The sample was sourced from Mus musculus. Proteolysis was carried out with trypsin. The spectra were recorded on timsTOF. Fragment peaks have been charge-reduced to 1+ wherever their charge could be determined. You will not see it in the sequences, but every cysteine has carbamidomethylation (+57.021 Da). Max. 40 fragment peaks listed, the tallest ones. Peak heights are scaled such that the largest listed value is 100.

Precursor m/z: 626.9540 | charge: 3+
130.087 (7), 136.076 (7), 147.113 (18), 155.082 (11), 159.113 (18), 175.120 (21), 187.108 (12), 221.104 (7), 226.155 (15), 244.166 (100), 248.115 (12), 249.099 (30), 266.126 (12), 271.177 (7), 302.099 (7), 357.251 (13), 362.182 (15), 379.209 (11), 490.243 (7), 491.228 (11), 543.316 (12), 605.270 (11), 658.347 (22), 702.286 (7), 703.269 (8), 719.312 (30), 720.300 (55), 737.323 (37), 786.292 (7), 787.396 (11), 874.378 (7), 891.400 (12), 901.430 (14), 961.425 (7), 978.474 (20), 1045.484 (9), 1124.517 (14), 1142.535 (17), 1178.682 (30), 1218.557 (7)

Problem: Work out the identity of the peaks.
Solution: y1-NH3 at 130.087; y1 at 147.113; internal PG at 155.082; y2-H2O at 226.155; y2 at 244.166; b2-H2O at 248.115; b2-NH3 at 249.099; b2 at 266.126; internal DAD at 302.099; y3 at 357.251; b3-NH3 at 362.182; b3 at 379.209; b4-H2O at 490.243; b4-NH3 at 491.228; y5 at 543.316; b5-NH3 at 605.270; y6 at 658.347; b6-H2O at 719.312; b6-NH3 at 720.300; b6 at 737.323; b8-NH3 at 874.378; b8 at 891.400; y8 at 901.430; y10 at 1045.484; y11-H2O at 1124.517; y11 at 1142.535

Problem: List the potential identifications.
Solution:
  QHLENDPGSNEDADIPK	0.99

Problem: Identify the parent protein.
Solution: Thioredoxin-like protein 1 (Txnl1, Q8CDN6), residues 105 to 121.

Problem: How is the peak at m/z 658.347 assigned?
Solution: Assignment for m/z 658.347: y6, i.e. the last 6 residues (DADIPK), charge 1+.

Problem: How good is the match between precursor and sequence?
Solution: Error in ppm: +0.5 (calculated m/z 626.9537).